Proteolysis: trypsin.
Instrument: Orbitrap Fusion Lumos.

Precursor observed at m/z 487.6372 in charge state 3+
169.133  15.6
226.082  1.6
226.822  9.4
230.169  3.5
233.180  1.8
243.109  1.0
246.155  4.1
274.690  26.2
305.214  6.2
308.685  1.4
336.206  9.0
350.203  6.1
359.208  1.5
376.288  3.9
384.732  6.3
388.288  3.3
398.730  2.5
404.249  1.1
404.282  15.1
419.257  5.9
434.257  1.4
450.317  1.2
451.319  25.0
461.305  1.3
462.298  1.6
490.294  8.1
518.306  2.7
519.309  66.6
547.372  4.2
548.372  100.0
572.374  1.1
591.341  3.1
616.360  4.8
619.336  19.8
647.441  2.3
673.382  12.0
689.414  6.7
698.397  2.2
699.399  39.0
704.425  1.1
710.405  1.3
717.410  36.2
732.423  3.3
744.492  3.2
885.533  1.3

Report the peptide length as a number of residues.
Residue count: 8.

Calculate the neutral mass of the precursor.
That works out to 1459.890 Da: (m/z − 1.00728) × 3.

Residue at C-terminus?
Residue: lysine (K).

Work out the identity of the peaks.
  274.690 y2++
  305.214 cleaved tag
  376.288 a1
  404.282 b1
  451.319 y1
  519.309 b2
  548.372 y2
  616.360 b3
  647.441 y3
  689.414 a4
  699.399 b4-H2O
  717.410 b4
  744.492 y4

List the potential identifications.
[TMTpro]-VDPTPVPK[TMTpro]
Reliability: 0.99
Also possible: -

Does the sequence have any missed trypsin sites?
Missed cleavages: none.